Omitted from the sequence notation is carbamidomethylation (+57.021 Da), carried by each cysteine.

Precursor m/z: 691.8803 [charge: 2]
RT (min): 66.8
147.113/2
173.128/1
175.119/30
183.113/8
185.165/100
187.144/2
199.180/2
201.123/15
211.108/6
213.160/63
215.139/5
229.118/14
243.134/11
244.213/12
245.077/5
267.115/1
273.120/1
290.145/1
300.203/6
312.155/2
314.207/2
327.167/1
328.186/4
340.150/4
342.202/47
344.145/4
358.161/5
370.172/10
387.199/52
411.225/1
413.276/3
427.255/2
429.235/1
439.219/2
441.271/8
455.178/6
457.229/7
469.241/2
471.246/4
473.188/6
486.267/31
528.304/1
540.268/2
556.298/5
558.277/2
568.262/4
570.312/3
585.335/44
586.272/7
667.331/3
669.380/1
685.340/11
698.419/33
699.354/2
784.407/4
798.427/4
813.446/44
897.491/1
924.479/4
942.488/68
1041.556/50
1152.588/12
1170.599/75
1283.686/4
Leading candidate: VIEVEDIVVPDR [0.99]
Modified residues: none
Formula: C61H103N15O21
Precursor mass error: +0.5 ppm
Intensity explained: 92%
Bonds covered: 11 of 11
Residues whose order the peaks leave open: none
Fragment ions: 185.17: a2, 1170.60: y10, 942.49: y8, 213.16: b2, 387.20: y3, 1041.56: y9, 342.20: b3, 813.45: y7, 585.34: y5, 698.42: y6, 486.27: y4, 175.12: y1, 201.12: internal EV-CO, 229.12: internal EV, 1152.59: y10-H2O, 243.13: internal IE, 685.34: b6, 370.17: y3-NH3, 441.27: b4, 457.23: internal VEDI, 211.11: internal EV-H2O, 473.19: internal EVED, 358.16: internal EVE, 215.14: internal IE-CO, 245.08: internal ED, 344.15: internal VED, 924.48: y8-H2O, 328.19: internal DIV, 340.15: internal EVE-H2O, 798.43: b7, 471.25: internal IEVE, 1283.69: y11, 570.31: b5, 667.33: b6-H2O, 413.28: a4, 469.24: y4-NH3, 312.16: internal VPD, 427.26: internal DIVV, 314.21: a3, 897.49: b8, 290.15: y2, 273.12: y2-NH3, 411.23: internal VVPD

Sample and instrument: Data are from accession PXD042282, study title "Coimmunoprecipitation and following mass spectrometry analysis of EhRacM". The sample was obtained from Entamoeba histolytica HM-1:IMSS. Recorded for this sample: strain: HM-1:IMSS; material: trophozoites; genotype: empty vector (pEhEx-HA mock); treatment: DSP crosslinking; medium: BIS medium; extract: anti-HA co-immunoprecipitation eluate. For digestion, trypsin was used. The data come from Orbitrap Fusion Lumos.